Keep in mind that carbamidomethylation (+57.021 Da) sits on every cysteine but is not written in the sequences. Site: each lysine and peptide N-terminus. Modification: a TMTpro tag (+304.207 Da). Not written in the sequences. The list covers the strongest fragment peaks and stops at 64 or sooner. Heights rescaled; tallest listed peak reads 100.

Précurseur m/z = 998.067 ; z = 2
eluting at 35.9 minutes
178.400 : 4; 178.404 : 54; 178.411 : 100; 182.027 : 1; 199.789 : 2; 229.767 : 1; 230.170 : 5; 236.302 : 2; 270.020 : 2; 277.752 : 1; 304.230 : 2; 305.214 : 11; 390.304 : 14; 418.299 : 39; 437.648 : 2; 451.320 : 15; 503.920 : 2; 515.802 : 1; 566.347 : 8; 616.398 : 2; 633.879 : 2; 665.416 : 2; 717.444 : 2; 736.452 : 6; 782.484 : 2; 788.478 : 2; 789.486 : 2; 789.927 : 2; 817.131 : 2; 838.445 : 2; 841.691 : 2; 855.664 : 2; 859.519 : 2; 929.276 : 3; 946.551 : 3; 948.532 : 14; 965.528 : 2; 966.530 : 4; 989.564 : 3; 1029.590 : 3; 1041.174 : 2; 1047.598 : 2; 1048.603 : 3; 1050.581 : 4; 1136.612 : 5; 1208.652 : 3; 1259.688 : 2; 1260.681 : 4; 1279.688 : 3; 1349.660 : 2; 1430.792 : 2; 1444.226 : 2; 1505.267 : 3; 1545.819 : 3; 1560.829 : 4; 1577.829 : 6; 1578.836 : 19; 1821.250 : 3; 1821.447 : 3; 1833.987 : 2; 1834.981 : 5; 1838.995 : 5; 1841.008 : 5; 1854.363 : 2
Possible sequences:
- LPTTAASTPDAVDK (0.50)
- IPTTAASTPDAVDK (0.50)
Leucine and isoleucine cannot be told apart here.
Fragment matches, taking the likeliest candidate: b1 (418.299), y1 (451.320), a1 (390.304), y6 (948.532), whole tag (305.214), y2 (566.347), y4 (736.452), y13 (1577.829), y8 (1136.612), y10-H2O (1260.681), b8-H2O (1029.590), b7 (946.551), b6 (859.519), b4 (717.444), b8 (1047.598), b3 (616.398), b5 (788.478), b10 (1259.688), y3 (665.416)

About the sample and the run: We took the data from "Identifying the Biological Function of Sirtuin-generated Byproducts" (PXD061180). The analysed material came from Homo sapiens. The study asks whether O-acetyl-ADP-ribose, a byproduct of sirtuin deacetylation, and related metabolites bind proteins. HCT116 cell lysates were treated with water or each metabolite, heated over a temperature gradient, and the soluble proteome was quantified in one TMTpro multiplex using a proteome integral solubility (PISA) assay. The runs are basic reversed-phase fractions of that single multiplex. Experimental condition: strain: HCT116; material: cell lysate; extract: soluble fraction after 48-58 °C heat gradient; multiplexed treatments: water control, O-acetyl-ADP-ribose, ADP-ribose, nicotinamide, NAD, AMP (1 mM each). Cleaved with trypsin. Fragmentation: HCD; instrument: Orbitrap Fusion Lumos.